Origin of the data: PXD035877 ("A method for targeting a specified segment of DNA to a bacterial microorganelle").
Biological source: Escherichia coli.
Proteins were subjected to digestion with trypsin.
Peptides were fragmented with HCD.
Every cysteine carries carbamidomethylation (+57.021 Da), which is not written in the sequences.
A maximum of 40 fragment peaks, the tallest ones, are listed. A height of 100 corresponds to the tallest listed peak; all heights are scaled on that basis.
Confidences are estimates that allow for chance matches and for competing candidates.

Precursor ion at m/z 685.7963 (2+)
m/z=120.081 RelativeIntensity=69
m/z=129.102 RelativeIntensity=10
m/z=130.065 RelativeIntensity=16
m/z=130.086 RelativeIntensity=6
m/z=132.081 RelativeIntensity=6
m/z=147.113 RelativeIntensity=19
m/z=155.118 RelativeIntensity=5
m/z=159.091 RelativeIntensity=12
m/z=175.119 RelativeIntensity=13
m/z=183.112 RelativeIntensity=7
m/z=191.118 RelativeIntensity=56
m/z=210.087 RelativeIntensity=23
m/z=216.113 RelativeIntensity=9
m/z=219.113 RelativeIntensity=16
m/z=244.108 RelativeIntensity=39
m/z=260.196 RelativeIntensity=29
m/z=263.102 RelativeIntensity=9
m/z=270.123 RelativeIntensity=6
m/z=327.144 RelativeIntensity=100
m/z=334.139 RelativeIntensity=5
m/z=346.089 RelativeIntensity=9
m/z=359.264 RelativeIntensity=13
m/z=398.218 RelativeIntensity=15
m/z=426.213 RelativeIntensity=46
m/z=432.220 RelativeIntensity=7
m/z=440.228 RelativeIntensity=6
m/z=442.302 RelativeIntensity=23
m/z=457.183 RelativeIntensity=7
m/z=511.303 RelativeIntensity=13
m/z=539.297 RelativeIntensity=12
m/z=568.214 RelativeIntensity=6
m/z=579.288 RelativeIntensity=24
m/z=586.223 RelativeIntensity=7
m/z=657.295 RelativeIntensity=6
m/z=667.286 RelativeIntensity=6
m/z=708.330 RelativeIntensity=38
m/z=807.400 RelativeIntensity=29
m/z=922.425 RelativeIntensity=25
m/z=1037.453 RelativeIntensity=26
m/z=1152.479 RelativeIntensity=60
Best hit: AFDDDVEFQER - secure, 99%
Modifications: none; Share of listed intensity explained: 46%; Backbone bonds with an ion: 8 of 10; Observed mass: 1369.578 Da
Marked peaks: F immonium 120.081 | y1 175.119 | a2 191.118 | b2 219.113 | int. FD 263.102 | b3 334.139 | int. DDD 346.089 | y3 432.220 | y4 579.288 | y5 708.330 | y6 807.400 | y7 922.425 | y8 1037.453 | y9 1152.479